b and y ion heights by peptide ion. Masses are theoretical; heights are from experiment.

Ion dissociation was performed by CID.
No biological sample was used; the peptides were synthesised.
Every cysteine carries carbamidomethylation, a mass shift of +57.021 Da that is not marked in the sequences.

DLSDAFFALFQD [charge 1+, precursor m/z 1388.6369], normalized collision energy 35
peak 522.256 I=2 [y4]
peak 593.293 I=3 [y5]
peak 649.283 I=3 [b6]
peak 740.361 I=9 [y6]
peak 796.351 I=10 [b7]
peak 867.388 I=36 [b8]
peak 887.430 I=4 [y7]
peak 958.467 I=4 [y8]
peak 980.472 I=78 [b9]
peak 1073.494 I=4 [y9]
peak 1127.541 I=100 [b10]
peak 1160.526 I=4 [y10]
peak 1255.599 I=66 [b11]
peak 1273.610 I=8 [y11]

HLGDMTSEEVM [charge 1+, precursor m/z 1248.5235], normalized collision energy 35
peak 423.199 I=2 [b4]
peak 554.239 I=3 [b5]
peak 655.287 I=5 [b6]
peak 742.319 I=4 [b7]
peak 826.332 I=1 [y7]
peak 871.361 I=15 [b8]
peak 998.381 I=1 [y9]
peak 1000.404 I=44 [b9]
peak 1099.472 I=100 [b10]
peak 1111.465 I=2 [y10]

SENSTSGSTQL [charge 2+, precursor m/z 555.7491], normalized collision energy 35
peak 217.082 I=5 [b2]
peak 260.160 I=10 [y2]
peak 331.125 I=5 [b3]
peak 361.208 I=34 [y3]
peak 418.157 I=25 [b4]
peak 448.240 I=16 [y4]
peak 505.262 I=48 [y5]
peak 519.205 I=61 [b5]
peak 592.294 I=100 [y6]
peak 606.237 I=36 [b6]
peak 663.258 I=11 [b7]
peak 693.341 I=31 [y7]
peak 750.290 I=31 [b8]
peak 780.373 I=13 [y8]
peak 851.338 I=10 [b9]
peak 894.416 I=3 [y9]
peak 979.396 I=39 [b10]

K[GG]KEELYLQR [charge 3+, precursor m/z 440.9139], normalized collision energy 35
peak 175.119 I=4 [y1]
peak 208.634 I=7 [y3 2+]
peak 250.645 I=1 [b3 2+]
peak 290.166 I=37 [y4 2+]
peak 303.178 I=35 [y2]
peak 315.166 I=5 [b4 2+]
peak 346.708 I=6 [y5 2+]
peak 371.708 I=59 [b5 2+]
peak 411.229 I=2 [y6 2+]
peak 416.262 I=100 [y3]
peak 453.240 I=37 [b6 2+]
peak 500.283 I=4 [b3]
peak 509.782 I=14 [b7 2+]
peak 539.798 I=2 [y8 2+]
peak 573.811 I=2 [b8 2+]
peak 579.325 I=60 [y4]
peak 629.325 I=10 [b4]
peak 692.409 I=4 [y5]
peak 742.409 I=19 [b5]
peak 905.473 I=4 [b6]

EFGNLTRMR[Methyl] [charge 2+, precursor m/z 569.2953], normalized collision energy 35
peak 189.135 I=8 [y1]
peak 289.166 I=1 [y4 2+]
peak 320.175 I=5 [y2]
peak 334.140 I=1 [b3]
peak 345.708 I=4 [y5 2+]
peak 402.729 I=4 [y6 2+]
peak 409.711 I=2 [b7 2+]
peak 431.240 I=11 [y7 2+]
peak 475.232 I=6 [b8 2+]
peak 476.276 I=3 [y3]
peak 504.774 I=86 [y8 2+]
peak 561.267 I=100 [b5]
peak 577.324 I=2 [y4]
peak 690.408 I=2 [y5]
peak 818.416 I=6 [b7]
peak 861.472 I=2 [y7]
peak 949.456 I=12 [b8]

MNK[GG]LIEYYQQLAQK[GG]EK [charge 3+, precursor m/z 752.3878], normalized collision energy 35
peak 246.091 I=2 [b2]
peak 276.155 I=4 [y2]
peak 357.702 I=3 [b5 2+]
peak 359.198 I=2 [y5 2+]
peak 415.740 I=3 [y6 2+]
peak 479.769 I=3 [y7 2+]
peak 488.229 I=17 [b3]
peak 503.755 I=1 [b7 2+]
peak 518.293 I=26 [y3]
peak 543.799 I=5 [y8 2+]
peak 585.287 I=6 [b8 2+]
peak 601.313 I=18 [b4]
peak 625.330 I=14 [y9 2+]
peak 646.352 I=35 [y4]
peak 649.316 I=9 [b9 2+]
peak 706.862 I=16 [y10 2+]
peak 713.345 I=17 [b10 2+]
peak 714.397 I=100 [b5]
peak 717.389 I=91 [y5]
peak 769.887 I=12 [b11 2+]
peak 771.383 I=29 [y11 2+]
peak 805.406 I=6 [b12 2+]
peak 827.925 I=42 [y12 2+]
peak 830.473 I=43 [y6]
peak 843.439 I=18 [b6]
peak 869.435 I=3 [b13 2+]
peak 884.467 I=44 [y13 2+]
peak 958.532 I=29 [y7]
peak 990.504 I=8 [b14 2+]
peak 1005.536 I=37 [y14 2+]
peak 1006.503 I=29 [b7]
peak 1055.025 I=13 [b15 2+]
peak 1062.558 I=9 [y15 2+]
peak 1086.590 I=11 [y8]
peak 1169.566 I=11 [b8]
peak 1249.654 I=3 [y9]
peak 1297.625 I=6 [b9]
peak 1412.717 I=1 [y10]
peak 1425.683 I=2 [b10]

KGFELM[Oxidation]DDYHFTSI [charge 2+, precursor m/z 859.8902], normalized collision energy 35
peak 320.182 I=1 [y3]
peak 462.235 I=4 [b4]
peak 467.250 I=5 [y4]
peak 558.239 I=2 [b9 2+]
peak 572.734 I=1 [y9 2+]
peak 575.319 I=5 [b5]
peak 604.309 I=19 [y5]
peak 626.769 I=54 [b10 2+]
peak 629.276 I=2 [y10 2+]
peak 693.798 I=1 [y11 2+]
peak 700.303 I=100 [b11 2+]
peak 722.354 I=6 [b6]
peak 750.827 I=62 [b12 2+]
peak 767.372 I=36 [y6]
peak 794.343 I=56 [b13 2+]
peak 795.843 I=16 [y13 2+]
peak 837.381 I=30 [b7]
peak 882.399 I=10 [y7]
peak 952.408 I=61 [b8]
peak 997.426 I=5 [y8]
peak 1115.471 I=29 [b9]
peak 1144.462 I=5 [y9]
peak 1252.530 I=34 [b10]
peak 1257.546 I=6 [y10]
peak 1386.588 I=1 [y11]
peak 1399.599 I=6 [b11]
peak 1590.678 I=4 [y13]